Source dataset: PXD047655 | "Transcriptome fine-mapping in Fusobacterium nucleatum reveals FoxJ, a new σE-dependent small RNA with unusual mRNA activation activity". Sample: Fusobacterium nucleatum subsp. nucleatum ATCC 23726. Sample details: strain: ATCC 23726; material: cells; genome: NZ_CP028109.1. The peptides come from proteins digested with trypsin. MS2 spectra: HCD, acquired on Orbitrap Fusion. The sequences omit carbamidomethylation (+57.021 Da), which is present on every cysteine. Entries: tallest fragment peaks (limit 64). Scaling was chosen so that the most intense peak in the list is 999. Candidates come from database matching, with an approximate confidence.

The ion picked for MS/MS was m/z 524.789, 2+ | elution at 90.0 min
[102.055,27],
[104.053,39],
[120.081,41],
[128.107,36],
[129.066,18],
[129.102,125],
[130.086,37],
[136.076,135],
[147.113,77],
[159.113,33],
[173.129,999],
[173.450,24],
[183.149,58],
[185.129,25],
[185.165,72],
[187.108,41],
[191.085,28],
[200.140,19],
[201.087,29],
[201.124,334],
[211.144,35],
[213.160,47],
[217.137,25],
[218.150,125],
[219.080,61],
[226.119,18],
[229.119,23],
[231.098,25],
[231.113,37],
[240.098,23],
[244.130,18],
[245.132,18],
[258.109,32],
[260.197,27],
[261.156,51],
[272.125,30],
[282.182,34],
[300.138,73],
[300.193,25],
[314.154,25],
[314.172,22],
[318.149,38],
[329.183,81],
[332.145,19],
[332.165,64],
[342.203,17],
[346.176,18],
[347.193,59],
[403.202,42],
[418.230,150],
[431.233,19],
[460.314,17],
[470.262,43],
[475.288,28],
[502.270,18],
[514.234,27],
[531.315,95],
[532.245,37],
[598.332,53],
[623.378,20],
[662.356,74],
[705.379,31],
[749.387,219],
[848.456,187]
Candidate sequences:
1. SIVSMIAEAK (prob. 99%)
Modifications: none | Monoisotopic mass: 1047.5634 Da | Cleavages seen: 8 of 9 | Protein match: Transketolase, thiamine diphosphate binding domain protein (tkt, D5RFZ0) | Location: 17-26 | Order taken from the database: S1-I2
Fragment ions:
- 102.055: imm. E
- 104.053: imm. M
- 129.102: y1-H2O
- 130.086: y1-NH3
- 147.113: y1
- 159.113: internal-VS-CO
- 173.129: a2
- 185.129: internal-IA
- 187.108: internal-VS
- 191.085: internal-SM-CO
- 200.140: y2-H2O
- 201.087: internal-AE
- 201.124: b2
- 217.137: internal-MI-CO
- 218.150: y2
- 219.080: internal-SM
- 245.132: internal-MI
- 272.125: internal-AEA
- 282.182: b3-H2O
- 300.138: internal-VSM-H2O
- 300.193: b3
- 314.154: internal-SMI-H2O
- 314.172: internal-IAE
- 318.149: internal-VSM
- 329.183: y3-H2O
- 332.165: internal-SMI
- 347.193: y3
- 403.202: internal-SMIA
- 418.230: y4
- 431.233: internal-IVSM
- 531.315: y5
- 662.356: y6
- 749.387: y7
- 848.456: y8
Further peaks fit a co-eluting peptide: IVEQPLALTETLNK, charge 3, m/z 523.63; its peaks: b2 213.160, y2 261.156, b3 342.203, b4 470.262, y4 475.288, y6 705.379